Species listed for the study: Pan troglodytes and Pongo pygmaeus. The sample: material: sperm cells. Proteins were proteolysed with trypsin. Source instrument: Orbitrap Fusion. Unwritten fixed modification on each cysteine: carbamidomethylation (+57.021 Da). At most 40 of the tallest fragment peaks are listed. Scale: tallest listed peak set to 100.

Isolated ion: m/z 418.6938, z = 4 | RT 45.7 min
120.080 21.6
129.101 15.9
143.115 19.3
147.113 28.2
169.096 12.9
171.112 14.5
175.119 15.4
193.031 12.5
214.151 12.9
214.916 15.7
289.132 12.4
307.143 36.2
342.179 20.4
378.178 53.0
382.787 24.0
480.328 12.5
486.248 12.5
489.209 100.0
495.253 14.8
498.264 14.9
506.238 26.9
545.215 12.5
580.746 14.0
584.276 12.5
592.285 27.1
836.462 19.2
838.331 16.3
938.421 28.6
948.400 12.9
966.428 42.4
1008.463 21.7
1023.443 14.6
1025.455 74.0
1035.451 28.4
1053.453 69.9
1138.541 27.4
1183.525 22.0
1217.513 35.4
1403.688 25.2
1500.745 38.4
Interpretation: VNQIGSVTESLQACK plus a calcium ion in place of two protons (+37.947 Da), site not determined, medium, 75%; else VNQIGSVTESIQACK with a calcium ion in place of two protons (+37.947 Da) (unlocalised), very low, 15%
Mass alone cannot separate the I and L versions.
Peak annotations (best match): 147.113 -> y1 | 307.143 -> y2 | 378.178 -> y3 | 506.238 -> y4 | 580.746 -> y10^2 | 1217.513 -> y11 | 342.179 -> b3 | 966.428 -> b9 | 1053.453 -> b10 | 129.101 -> y1-H2O | 289.132 -> y2-H2O | 489.209 -> y4-NH3 | 495.253 -> b5-NH3 | 948.400 -> b9-H2O | 1035.451 -> b10-H2O | 938.421 -> a9 | 1025.455 -> a10 | 171.112 -> int IG